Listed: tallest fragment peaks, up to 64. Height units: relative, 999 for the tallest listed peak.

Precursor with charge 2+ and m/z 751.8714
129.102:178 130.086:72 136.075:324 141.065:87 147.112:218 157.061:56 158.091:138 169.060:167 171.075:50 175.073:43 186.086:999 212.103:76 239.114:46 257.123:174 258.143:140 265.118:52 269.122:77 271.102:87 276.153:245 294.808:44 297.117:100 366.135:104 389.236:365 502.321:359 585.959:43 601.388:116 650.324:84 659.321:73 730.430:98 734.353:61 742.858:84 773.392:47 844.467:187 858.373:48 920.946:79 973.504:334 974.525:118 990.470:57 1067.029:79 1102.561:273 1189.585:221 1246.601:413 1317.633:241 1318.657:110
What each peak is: 129.102 y1-H2O, 130.086 y1-NH3, 147.112 y1, 158.091 a2, 169.060 b2-NH3, 186.086 b2, 239.114 b3-H2O, 257.123 b3, 258.143 y2-H2O, 276.153 y2, 297.117 b4-NH3, 389.236 y3, 502.321 y4, 601.388 y5, 650.324 y12-H2O++, 659.321 y12++, 730.430 y6, 742.858 p-H2O++, 844.467 y7, 973.504 y8, 1102.561 y9, 1189.585 y10, 1246.601 y11, 1317.633 y12
ID: ANAGSEENEVIIEK 99%
Modifications: none; Molecular formula: C62H103N17O26; Calculated monoisotopic mass: 1501.7260 Da; Matched intensity: 76%; Backbone bonds with an ion: 12 of 13; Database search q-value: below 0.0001; Source protein: Sentrin-specific protease (ulp-1, Q09353); Location: 109-122; Neutral mass: 1501.728 Da; Order taken from the database: A1-N2

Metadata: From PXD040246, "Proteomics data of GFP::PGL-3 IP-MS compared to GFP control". Species sampled: Caenorhabditis elegans. The sample: material: embryos; treatment: heat stress (26 °C); extract: GFP-Trap immunoprecipitation. Peptides were produced with trypsin as the protease. The peptide ions were fragmented by HCD; the mass spectrometer was Orbitrap Exploris 480.